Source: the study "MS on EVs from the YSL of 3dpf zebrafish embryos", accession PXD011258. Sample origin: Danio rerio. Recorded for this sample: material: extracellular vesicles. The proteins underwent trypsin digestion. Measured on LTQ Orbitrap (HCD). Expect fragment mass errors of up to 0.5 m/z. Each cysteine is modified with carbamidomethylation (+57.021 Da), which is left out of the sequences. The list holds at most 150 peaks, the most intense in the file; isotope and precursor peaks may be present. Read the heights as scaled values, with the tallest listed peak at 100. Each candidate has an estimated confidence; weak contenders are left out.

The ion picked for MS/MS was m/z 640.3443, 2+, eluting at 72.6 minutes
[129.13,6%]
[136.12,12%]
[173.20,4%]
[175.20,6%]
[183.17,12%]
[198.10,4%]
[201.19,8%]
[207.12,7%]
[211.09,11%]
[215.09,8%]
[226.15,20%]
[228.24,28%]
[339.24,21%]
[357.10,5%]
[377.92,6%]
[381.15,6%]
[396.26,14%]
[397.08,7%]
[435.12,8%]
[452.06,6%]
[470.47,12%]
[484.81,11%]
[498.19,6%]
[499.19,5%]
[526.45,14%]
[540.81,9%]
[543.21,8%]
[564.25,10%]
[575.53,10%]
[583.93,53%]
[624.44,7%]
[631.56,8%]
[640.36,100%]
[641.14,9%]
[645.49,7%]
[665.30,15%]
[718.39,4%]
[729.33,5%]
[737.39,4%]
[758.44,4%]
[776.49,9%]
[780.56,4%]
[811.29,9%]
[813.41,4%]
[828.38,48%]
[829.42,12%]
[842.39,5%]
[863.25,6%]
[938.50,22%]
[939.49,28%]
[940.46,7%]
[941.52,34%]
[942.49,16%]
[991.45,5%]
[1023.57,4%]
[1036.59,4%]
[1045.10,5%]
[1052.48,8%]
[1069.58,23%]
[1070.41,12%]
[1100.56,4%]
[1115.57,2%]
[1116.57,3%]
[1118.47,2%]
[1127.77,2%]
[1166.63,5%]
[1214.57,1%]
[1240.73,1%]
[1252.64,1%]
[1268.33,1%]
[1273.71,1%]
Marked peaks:
| m/z | ion |
|---|---|
| 175.20 | y1 +R |
| 564.25 | y4 +NFQ |
| 665.30 | y5 +T |
| 828.38 | y6 +Y |
| 941.52 | y7 +I |
| 1069.58 | y8 +Q |
| 1166.63 | y9 +P |
| 583.93 | y9 2+ |
| 211.09 | b2 +LP |
| 339.24 | b3 +Q |
| 1052.48 | y8-NH3 |
| 526.45 | y8-H2O 2+ |
| 813.41 | b7-NH3 |
| 183.17 | a2 |
| 631.56 | precursor-H2O 2+ |
| 136.12 | imm Y |
| 829.42 | y6 M+1 |
| 942.49 | y7 M+1 |
| 1070.41 | y8 M+1 |
Best hit: LPQIYTNFQR
Confidence in the match: confident
Molecular formula: C59H90N16O16
Monoisotopic mass: 1278.6721 Da
Precursor error: +1.5 ppm
Explained intensity: 41%
Bond coverage: 7 of 9
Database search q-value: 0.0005
Protein: Lysosomal amino acid transporter 1 homolog (slc66a1, A0A8N7UY59)
Residues: 206-215
Taxon: Danio rerio
Observed mass: 1278.674 Da
Residues the ladder does not order: N7-Q9